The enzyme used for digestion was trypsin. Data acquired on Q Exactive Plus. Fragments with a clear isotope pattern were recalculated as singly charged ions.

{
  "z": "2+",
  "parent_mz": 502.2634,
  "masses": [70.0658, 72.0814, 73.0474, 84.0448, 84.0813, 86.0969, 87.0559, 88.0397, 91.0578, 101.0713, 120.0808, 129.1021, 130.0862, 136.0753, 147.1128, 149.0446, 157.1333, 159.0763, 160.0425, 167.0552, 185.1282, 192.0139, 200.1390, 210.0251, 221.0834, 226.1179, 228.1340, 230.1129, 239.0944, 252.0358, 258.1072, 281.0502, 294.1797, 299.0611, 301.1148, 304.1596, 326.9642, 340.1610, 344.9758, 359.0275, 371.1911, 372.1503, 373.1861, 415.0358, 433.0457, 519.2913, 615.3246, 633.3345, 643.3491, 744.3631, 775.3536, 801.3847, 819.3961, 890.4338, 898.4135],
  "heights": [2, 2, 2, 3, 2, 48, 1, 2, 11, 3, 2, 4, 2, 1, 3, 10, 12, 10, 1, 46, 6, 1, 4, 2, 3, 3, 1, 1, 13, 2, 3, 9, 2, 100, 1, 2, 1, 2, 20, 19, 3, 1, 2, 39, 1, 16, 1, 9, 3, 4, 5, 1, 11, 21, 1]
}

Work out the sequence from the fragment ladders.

Given a precursor m/z of 502.2634 and a charge of 2+, the neutral mass equals 1002.512 Da.

y series | from C-terminus | start H2O + H+ (19.018):
y1 147.1128: +128.0950 = K
y2 294.1797: +147.0669 = F
y4 519.2913: +225.1116 = maybe P + Q; order not shown
y5 633.3345: +114.0432 = N
y? 819.3961: +186.0616 = maybe W, or A + D, or E + G; order not shown
y? 890.4338: +71.0377 = A
What is left from the last y ion to MH+: 113.09 = L/I

Starting from a proton (1.007), the b series reads from the N-terminus:
b2 185.1282: +184.1209 = maybe A + L/I; order not shown
b? 371.1911: +186.0629 = maybe W, or A + D, or E + G; order not shown

These singly charged ions give only part of the sequence: LA<gap 186.0629>N<gap 225.1116>FK. L is written for L/I.

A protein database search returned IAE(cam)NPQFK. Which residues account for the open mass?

E(cam) accounts for the 186.0629 gap (calc. 186.064).
PQ accounts for the 225.1116 gap (calc. 225.111).
Peptide mass: 1002.513 Da (calculated).

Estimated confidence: 90%
What each peak is:
70.0658,P immonium
84.0448,Q-NH3 immonium
84.0813,K-NH3 immonium
86.0969,L/I immonium
87.0559,N immonium
101.0713,Q immonium
120.0808,F immonium
129.1021,y1-H2O
130.0862,y1-NH3
147.1128,y1
157.1333,a2
185.1282,b2
294.1797,y2
340.1610,int NPQ
371.1911,b3
372.1503,int AE(cam)N
373.1861,int PQF
519.2913,y4
633.3345,y5
801.3847,y6-H2O
819.3961,y6
890.4338,y7